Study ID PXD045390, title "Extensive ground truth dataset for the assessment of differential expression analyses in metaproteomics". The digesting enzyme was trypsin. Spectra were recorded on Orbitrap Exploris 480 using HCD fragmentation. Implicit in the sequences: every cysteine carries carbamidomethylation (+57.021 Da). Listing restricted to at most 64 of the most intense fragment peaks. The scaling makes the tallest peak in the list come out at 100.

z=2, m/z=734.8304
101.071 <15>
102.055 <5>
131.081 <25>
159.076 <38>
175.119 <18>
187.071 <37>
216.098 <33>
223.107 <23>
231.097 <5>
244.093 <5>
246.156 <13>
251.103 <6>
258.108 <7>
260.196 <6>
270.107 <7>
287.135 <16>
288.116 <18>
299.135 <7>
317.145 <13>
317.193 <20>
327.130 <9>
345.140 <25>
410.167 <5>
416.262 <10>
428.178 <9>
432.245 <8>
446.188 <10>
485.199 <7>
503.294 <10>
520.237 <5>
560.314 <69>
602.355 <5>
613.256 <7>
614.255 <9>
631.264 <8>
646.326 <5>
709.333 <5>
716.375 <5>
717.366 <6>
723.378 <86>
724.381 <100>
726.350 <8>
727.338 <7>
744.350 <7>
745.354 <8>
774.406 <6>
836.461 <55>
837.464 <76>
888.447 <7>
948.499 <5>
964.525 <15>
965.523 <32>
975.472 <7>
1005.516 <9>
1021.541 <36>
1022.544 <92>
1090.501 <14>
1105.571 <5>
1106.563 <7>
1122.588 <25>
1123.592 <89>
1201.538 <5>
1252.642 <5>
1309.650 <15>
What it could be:
1) SYQDSNGDGIGDLK: 90%
Modifications: none; Molecular formula: C60H93N17O26; Theoretical neutral mass: 1467.6478 Da; Precursor mass error: -1.0 ppm; Intensity explained: 9%; Bonds covered: 9 of 13; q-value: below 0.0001
Ion assignments: imm. Q 101.07; a2 223.11; b2 251.10; y2 260.20; y4 432.25; y6 602.36; y7 717.37; y8 774.41; y9 888.45; y10 975.47; y11 1090.50; y12-NH3 1201.54